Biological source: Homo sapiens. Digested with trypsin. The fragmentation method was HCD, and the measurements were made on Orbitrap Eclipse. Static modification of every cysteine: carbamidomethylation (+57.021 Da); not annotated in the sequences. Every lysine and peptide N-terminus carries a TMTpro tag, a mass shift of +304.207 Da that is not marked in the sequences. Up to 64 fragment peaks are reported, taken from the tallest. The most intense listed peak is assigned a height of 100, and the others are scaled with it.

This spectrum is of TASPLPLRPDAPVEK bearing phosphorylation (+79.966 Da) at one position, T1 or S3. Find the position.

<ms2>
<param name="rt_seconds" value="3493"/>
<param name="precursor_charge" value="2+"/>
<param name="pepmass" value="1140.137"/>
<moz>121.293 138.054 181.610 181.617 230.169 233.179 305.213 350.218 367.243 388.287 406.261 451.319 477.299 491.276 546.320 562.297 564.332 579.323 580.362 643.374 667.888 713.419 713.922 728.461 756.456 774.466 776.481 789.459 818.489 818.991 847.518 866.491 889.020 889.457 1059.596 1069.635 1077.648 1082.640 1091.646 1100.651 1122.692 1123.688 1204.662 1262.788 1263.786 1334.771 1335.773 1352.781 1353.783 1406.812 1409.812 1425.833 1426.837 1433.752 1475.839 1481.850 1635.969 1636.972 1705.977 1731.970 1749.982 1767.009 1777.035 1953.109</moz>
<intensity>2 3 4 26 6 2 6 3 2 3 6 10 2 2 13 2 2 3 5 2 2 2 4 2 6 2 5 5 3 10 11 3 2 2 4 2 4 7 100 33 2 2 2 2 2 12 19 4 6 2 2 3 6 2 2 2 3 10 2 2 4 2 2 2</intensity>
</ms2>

Putting the modification on S3 matches b1 at 406.261 and b2 at 477.299; putting it on T1 does not. The modified residue is S3: TAS(+79.97)PLPLRPDAPVEK.

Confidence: 99%
Annotation: 305.213 = whole tag | 367.243 = int PLR | 406.261 = b1 | 451.319 = y1 | 477.299 = b2 | 546.320 = b3-H3PO4 | 579.323 = int PLRPD | 580.362 = y2 | 643.374 = b4-H3PO4 | 667.888 = b10-H3PO4²⁺ | 713.419 = y10²⁺ | 756.456 = b5-H3PO4 | 776.481 = y4 | 818.489 = y12²⁺ | 847.518 = y5 | 1059.596 = y7 | 1122.692 = b8-H3PO4 | 1123.688 = b8-H3PO4 M+1 | 1334.771 = b10-H3PO4 | 1335.773 = b10-H3PO4 M+1 | 1425.833 = y10 | 1635.969 = y12